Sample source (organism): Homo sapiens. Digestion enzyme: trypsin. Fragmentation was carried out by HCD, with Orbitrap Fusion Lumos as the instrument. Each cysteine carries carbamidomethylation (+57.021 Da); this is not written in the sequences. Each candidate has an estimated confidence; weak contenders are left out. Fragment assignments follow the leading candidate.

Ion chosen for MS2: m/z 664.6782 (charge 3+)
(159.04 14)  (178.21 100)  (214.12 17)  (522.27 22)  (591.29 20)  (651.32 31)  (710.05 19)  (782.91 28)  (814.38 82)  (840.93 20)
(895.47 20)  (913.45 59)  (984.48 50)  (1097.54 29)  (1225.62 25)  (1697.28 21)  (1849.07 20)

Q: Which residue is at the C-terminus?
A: That is arginine (R).

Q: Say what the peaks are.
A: 522.27 y4, 651.32 y5 +E, 814.38 y6 +Y, 913.45 y7 +V, 984.48 y8 +A, 1097.54 y9 +L, 1225.62 y10 +Q, 782.91 y12^2+ +PK(+114.04), 214.12 b3 +VGG, 895.47 b8

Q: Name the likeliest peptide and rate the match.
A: VGGVDPK(+114.04)QLAVYEEFAR (99%)

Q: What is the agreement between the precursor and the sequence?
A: By calculation the m/z is 664.6777, which means an error of +0.8 ppm.